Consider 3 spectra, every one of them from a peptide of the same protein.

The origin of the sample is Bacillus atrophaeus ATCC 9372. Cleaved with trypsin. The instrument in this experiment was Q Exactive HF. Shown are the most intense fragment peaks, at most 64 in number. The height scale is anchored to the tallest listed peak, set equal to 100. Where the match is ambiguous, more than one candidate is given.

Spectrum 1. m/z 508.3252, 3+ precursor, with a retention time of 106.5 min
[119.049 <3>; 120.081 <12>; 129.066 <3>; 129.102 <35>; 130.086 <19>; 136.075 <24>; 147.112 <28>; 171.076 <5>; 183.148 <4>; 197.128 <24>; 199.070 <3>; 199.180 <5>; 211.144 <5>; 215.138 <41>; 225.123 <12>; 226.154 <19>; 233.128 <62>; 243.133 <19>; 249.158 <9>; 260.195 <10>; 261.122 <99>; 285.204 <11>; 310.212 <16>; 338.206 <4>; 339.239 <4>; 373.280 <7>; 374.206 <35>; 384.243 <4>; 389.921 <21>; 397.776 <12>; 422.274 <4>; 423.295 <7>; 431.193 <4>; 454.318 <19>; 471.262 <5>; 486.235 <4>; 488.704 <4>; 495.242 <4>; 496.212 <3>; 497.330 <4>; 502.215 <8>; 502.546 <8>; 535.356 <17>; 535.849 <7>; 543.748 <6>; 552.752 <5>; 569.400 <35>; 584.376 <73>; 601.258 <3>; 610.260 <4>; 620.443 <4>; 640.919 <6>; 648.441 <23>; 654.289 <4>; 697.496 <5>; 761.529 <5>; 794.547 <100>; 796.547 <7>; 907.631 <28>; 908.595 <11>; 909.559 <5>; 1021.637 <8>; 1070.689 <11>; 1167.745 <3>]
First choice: ELIPYLPKPVLIK, high
Interpreted peaks: y_1-H2O+ (129.10), y_1-NH3+ (130.09), imm(Y) (136.08), y_1+ (147.11), int IP-CO (183.15), int PV (197.13), int IP (211.14), a_2+ (215.14), b_2-H2O+ (225.12), int PK (226.15), int PY-CO (233.13), b_2+ (243.13), y_2+ (260.20), int PY (261.12), y_5++ (285.20), int PVL (310.21), b_3-H2O+ (338.21), int LPK (339.24), y_3+ (373.28), int IPY (374.21), y_10+++ (389.92), y_7++ (397.78), int PKPV (422.27), int PVLI (423.30), y_8++ (454.32), int PYLP (471.26), int PKPVL (535.36), y_9++ (535.85), y_5+ (569.40), y_10++ (584.38), y_11++ (640.92), int PKPVLI (648.44), y_6+ (697.50), y_7+ (794.55), y_8+ (907.63), y_9+ (1070.69), y_10+ (1167.75)

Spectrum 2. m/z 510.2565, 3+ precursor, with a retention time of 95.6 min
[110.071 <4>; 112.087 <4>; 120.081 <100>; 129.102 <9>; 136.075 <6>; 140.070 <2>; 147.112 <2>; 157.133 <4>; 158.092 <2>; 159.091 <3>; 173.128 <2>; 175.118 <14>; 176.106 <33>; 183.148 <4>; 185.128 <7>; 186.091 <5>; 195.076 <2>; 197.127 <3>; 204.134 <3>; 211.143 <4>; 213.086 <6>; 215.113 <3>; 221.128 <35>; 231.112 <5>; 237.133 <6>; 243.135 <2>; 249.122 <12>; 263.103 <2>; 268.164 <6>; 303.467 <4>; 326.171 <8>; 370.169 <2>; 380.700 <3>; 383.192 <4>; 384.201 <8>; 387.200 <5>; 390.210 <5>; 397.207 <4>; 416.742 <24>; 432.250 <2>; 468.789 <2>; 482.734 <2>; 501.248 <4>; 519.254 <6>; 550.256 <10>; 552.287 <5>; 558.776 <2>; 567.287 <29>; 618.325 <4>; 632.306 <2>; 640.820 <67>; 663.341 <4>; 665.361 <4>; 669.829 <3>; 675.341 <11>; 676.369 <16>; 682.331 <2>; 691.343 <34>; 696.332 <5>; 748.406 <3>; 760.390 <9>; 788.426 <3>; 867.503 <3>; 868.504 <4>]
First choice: FTFDADRPFSIGR, high
Interpreted peaks: imm(R-NH3) (112.09), imm(F) (120.08), y_1-NH3+ (158.09), y_1+ (175.12), y_2-NH3+ (215.11), a_2+ (221.13), b_2-H2O+ (231.11), b_2+ (249.12), int FD (263.10), y_7++ (416.74), y_4+ (432.25), y_10-NH3++ (558.78), y_10++ (567.29), y_11-NH3++ (632.31), y_11++ (640.82), y_6+ (676.37), y_12++ (691.34)
Looks chimeric with: VHFPALTPLYPDR (3+), giving b_2+ (237.13), b_3+ (384.20), y_3+ (387.20), y_4+ (550.26), b_5+ (552.29), y_5+ (663.34), y_6+ (760.39)

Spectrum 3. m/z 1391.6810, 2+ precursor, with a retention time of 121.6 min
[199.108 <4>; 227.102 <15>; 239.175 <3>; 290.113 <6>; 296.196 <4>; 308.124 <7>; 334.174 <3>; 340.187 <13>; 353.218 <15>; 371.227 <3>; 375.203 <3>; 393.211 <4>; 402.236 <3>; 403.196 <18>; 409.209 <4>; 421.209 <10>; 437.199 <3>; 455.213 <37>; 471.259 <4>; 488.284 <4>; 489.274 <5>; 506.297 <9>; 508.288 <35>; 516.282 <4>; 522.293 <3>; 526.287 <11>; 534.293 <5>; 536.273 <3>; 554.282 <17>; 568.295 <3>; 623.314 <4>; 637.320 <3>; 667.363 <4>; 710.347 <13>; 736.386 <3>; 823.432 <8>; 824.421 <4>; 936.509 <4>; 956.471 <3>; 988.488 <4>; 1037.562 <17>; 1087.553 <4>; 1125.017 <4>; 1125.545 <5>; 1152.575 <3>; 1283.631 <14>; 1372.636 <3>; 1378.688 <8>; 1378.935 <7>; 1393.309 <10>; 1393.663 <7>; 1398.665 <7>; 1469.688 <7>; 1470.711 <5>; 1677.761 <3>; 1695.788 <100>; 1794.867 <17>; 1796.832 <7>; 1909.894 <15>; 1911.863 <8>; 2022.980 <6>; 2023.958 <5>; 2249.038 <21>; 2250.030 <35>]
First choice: IGYSLPELDVPEADMDTLLSDGYIR, high
Interpreted peaks: int PE-CO (199.11), int PE (227.10), int GYS-H2O (290.11), int GYS (308.12), b_3+ (334.17), int LPE (340.19), a_4+ (393.21), b_4-H2O+ (403.20), b_4+ (421.21), int PELD (455.21), a_5+ (506.30), y_4+ (508.29), b_5-H2O+ (516.28), b_5+ (534.29), int PELDV (554.28), y_5+ (623.31), y_6+ (710.35), y_7+ (823.43), y_8+ (936.51), b_9+ (988.49), y_9+ (1037.56), b_10+ (1087.55), y_20++ (1125.02), y_10+ (1152.58), y_11+ (1283.63), y_12+ (1398.67), y_13+ (1469.69), y_15-H2O+ (1677.76), y_15+ (1695.79), y_16+ (1794.87), y_17+ (1909.89), y_18+ (2022.98), y_20+ (2249.04), y_20+ M+1 (2250.03)

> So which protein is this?
Probable glycine dehydrogenase (decarboxylating) subunit 2 (gcvPB, A0ABM5LYY3).

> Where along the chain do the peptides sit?
IGYSLPELDVPEADMDTLLSDGYIR (18-42), ELIPYLPKPVLIK (294-306), FTFDADRPFSIGR (311-323).

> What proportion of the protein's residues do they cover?
Residue count: 51 covered of 491 total (10%).